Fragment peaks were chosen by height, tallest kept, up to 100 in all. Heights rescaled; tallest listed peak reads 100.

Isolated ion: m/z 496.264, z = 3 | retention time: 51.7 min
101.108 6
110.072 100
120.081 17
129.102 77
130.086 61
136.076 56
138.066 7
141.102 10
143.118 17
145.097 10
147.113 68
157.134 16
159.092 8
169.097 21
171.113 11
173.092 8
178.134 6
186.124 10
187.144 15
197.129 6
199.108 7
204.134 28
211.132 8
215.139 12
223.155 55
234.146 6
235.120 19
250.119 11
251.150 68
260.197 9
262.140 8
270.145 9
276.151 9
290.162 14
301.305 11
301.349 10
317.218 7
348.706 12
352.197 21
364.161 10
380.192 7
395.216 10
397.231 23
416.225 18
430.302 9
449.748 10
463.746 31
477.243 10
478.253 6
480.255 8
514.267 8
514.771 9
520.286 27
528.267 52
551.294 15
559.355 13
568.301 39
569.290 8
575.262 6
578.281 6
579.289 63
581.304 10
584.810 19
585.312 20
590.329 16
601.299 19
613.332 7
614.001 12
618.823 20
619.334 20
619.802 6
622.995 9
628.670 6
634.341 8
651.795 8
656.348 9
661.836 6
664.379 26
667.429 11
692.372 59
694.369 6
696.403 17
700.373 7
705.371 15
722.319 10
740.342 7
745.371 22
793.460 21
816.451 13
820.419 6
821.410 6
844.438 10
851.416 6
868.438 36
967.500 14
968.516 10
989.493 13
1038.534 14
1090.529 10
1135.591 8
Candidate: HLTPAVYARLCDK - confident
Molecular formula: C66H107N19O18S
Theoretical neutral mass: 1485.7762 Da
Explained intensity: 41%
Bond coverage: 9 of 12
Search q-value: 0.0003
Organism: Mus musculus
Order taken from the database: H1-L2, R9-C11
Marked peaks:
immonium K: 101.108
immonium H: 110.072
y1-H2O: 129.102
y1-NH3: 130.086
immonium Y: 136.076
y1: 147.113
a2: 223.155
b2: 251.150
y2: 262.140
internal TPA: 270.145
b3: 352.197
b5: 520.286
y10^2+: 568.301
b11^2+: 613.332
y11^2+: 618.823
y5: 634.341
b12-H2O^2+: 661.836
y6: 705.371
y7-NH3: 851.416
y7: 868.438
y8: 967.500
y9: 1038.534
y10: 1135.591

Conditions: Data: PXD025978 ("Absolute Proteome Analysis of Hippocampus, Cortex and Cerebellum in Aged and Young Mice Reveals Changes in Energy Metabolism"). Sample: Mus musculus. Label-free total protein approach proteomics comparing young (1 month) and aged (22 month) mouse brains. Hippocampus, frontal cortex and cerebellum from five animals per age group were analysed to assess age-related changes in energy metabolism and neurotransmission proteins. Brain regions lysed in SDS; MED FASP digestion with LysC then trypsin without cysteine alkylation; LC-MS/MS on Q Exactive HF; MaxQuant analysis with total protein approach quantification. Sample details: strain: C57BL/10J; extract: SDS lysate, MED FASP LysC and trypsin digest. Proteins were proteolysed with trypsin. Instrument: Q Exactive HF; fragmentation: HCD.